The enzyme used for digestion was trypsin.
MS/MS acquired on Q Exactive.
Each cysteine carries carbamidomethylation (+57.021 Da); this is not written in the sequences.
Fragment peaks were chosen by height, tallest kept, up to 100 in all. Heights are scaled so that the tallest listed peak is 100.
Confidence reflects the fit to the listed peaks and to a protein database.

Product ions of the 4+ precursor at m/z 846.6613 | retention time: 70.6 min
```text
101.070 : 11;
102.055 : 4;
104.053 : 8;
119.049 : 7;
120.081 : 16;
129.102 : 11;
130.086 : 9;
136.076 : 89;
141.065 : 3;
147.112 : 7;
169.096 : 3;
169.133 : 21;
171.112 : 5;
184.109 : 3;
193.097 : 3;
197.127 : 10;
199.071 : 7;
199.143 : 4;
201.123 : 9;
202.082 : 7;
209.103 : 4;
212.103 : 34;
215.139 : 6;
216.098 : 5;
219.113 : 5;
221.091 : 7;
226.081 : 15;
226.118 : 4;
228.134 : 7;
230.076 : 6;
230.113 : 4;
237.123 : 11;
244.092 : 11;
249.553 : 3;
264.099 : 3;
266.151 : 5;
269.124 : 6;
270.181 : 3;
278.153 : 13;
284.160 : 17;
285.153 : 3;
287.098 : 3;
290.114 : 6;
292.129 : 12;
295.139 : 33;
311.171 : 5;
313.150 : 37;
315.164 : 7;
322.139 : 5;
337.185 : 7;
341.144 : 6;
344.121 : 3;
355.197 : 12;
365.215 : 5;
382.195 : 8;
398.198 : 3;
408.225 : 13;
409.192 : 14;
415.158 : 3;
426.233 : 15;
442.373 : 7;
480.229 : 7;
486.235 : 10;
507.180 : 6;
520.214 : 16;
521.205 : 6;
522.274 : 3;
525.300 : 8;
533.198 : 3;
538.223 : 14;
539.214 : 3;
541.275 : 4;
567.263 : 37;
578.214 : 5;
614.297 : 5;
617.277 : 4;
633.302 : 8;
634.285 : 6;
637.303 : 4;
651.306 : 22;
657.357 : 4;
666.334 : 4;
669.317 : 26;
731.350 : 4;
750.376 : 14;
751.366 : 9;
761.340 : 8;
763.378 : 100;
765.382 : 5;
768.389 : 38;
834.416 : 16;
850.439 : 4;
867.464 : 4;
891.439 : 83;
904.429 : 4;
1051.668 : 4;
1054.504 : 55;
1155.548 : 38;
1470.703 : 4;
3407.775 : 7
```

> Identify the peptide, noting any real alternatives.
ENPNTIVVAGGDNYQGTAISNLTYGAPVSAMMK [near certain, 99%]

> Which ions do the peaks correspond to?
{"147.112": "y1 +K", "278.153": "y2 +M", "409.192": "y3 +M", "480.229": "y4 +A", "567.263": "y5 +S", "666.334": "y6 +V", "763.378": "y7 +P", "382.195": "y7²⁺", "834.416": "y8 +A", "891.439": "y9 +G", "1054.504": "y10 +Y", "1155.548": "y11 +T", "244.092": "b2 +EN", "341.144": "b3 +P", "669.317": "b6 +NTI", "768.389": "b7 +V", "867.464": "b8 +V", "129.102": "y1-H2O", "130.086": "y1-NH3", "226.081": "b2-H2O", "538.223": "b5-H2O", "539.214": "b5-NH3", "651.306": "b6-H2O", "750.376": "b7-H2O", "751.366": "b7-NH3", "850.439": "b8-NH3", "102.055": "a1", "216.098": "a2", "313.150": "a3", "169.096": "internal-AP", "169.133": "internal-PV-CO", "171.112": "internal-VA", "184.109": "internal-NP-CO", "193.097": "internal-YG-CO", "197.127": "internal-PV", "199.143": "internal-VV", "201.123": "internal-IS", "202.082": "internal-SN", "212.103": "internal-NP", "215.139": "internal-TI", "221.091": "internal-YG", "226.118": "internal-GAP", "228.134": "internal-NL", "230.076": "internal-DN", "230.113": "internal-GTA", "266.151": "internal-PVS-H2O", "270.181": "internal-VVA", "284.160": "internal-PVS", "285.153": "internal-VAGG", "287.098": "internal-GDN", "290.114": "internal-SAM", "292.129": "internal-YQ", "315.164": "internal-ISN", "322.139": "internal-TYG", "344.121": "internal-GGDN", "355.197": "internal-APVS", "426.233": "internal-PNTI", "486.235": "internal-PVSAM", "525.300": "internal-PNTIV", "617.277": "internal-PVSAMM", "101.070": "immonium Q", "104.053": "immonium M", "136.076": "immonium Y"}